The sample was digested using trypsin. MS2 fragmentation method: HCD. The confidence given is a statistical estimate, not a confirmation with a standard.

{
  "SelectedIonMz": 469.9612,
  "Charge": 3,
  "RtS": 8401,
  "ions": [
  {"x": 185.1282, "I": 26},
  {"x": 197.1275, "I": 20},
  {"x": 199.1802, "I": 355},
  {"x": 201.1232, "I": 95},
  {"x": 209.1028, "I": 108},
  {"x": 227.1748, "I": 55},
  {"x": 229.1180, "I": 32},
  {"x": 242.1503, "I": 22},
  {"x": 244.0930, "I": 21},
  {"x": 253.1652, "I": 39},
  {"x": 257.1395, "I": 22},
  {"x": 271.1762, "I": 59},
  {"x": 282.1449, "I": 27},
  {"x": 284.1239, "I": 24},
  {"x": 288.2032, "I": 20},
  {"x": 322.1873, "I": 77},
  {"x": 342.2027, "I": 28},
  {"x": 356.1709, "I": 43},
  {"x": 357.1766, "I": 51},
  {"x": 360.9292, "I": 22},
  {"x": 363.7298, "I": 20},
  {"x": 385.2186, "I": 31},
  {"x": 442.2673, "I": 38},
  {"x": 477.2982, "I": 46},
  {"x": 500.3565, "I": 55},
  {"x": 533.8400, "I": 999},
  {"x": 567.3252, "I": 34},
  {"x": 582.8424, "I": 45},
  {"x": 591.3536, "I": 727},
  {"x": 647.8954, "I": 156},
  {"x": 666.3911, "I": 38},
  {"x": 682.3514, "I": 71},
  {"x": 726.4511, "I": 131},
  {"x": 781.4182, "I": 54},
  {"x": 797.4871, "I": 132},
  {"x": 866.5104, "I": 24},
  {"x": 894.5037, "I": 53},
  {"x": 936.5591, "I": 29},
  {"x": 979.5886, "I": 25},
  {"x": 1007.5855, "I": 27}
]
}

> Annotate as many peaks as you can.
199.18 a2
201.12 int. ID-CO
227.17 b2
229.12 int. ID
271.18 y2-NH3
288.20 y2
342.20 b3
363.73 y6²⁺
385.22 int. DIR
477.30 y8²⁺
500.36 y4
533.84 y9²⁺
582.84 y10-NH3²⁺
591.35 y10²⁺
647.90 y11²⁺
726.45 y6
797.49 y7
936.56 y8-NH3
979.59 a9
1007.59 b9

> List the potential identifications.
LIDIRAPEVILR (99%)